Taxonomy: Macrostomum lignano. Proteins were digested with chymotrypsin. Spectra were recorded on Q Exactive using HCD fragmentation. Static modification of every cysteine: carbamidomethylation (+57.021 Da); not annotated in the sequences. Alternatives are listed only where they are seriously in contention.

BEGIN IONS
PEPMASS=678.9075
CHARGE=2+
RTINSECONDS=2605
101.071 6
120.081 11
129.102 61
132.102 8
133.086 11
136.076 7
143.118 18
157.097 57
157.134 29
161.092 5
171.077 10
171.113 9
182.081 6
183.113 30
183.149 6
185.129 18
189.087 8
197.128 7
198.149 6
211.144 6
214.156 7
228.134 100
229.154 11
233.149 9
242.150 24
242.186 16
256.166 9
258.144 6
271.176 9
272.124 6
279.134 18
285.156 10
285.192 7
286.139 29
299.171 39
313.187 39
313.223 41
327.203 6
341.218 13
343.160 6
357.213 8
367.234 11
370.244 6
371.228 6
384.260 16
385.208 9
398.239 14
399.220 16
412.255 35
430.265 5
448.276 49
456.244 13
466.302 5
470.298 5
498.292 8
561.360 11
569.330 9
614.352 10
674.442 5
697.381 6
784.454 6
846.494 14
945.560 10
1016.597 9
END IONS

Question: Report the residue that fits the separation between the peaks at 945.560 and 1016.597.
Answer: Gap 71.037: alanine (A), residue mass 71.037.

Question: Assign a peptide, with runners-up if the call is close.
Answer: VGAIAVGDLIKSTL (near certain)

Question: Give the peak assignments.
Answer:
| m/z | ion |
|---|---|
| 132.102 | y1 |
| 233.149 | y2 |
| 448.276 | y4 |
| 561.360 | y5 |
| 674.442 | y6 |
| 846.494 | y8 |
| 945.560 | y9 |
| 1016.597 | y10 |
| 157.097 | b2 |
| 228.134 | b3 |
| 341.218 | b4 |
| 412.255 | b5 |
| 430.265 | y4-H2O |
| 129.102 | a2 |
| 313.223 | a4 |
| 384.260 | a5 |
| 242.150 | GAI internal |
| 256.166 | AIA internal |
| 272.124 | VGD internal |
| 286.139 | GDL internal |
| 313.187 | GAIA internal |
| 343.160 | AVGD internal |
| 385.208 | VGDL internal |
| 399.220 | GDLI internal |
| 470.298 | DLIK internal |

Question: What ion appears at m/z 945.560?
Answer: The signal at m/z 945.560 corresponds to y9, namely the last 9 residues (VGDLIKSTL), charge 1+.